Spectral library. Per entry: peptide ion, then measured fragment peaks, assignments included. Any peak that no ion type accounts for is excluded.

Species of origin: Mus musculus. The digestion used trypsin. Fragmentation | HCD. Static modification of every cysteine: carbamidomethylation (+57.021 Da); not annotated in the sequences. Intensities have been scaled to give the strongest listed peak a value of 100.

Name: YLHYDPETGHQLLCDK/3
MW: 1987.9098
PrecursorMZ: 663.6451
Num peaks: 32
110.072 100 imm. H
129.103 15 y(1)-H2O
130.086 11 y(1)-NH3
136.076 34 imm. Y
147.113 13 y(1)
199.108 5 PE-CO internal
227.103 7 PE internal
249.160 21 a(2)
251.150 9 LH internal
262.140 12 y(2)
273.134 11 HY-CO internal
301.130 15 HY internal
396.204 8 b(3)-H2O
414.214 26 b(3)
416.157 23 HYD internal
422.171 20 y(3)
457.231 10 y(7)^2+
535.256 12 y(4)
571.595 23 y(14)^3+
640.804 5 y(11)-NH3^2+
648.339 16 y(5)
649.312 37 y(11)^2+
692.305 12 b(5)
706.827 6 y(12)^2+
759.377 7 y(6)-NH3
776.396 10 y(6)
788.360 8 y(13)^2+
856.886 4 y(14)^2+
857.388 5 y(14)^2+ isotope
970.479 6 y(8)
1071.523 8 y(9)
1297.624 6 y(11)
Match probability: 99%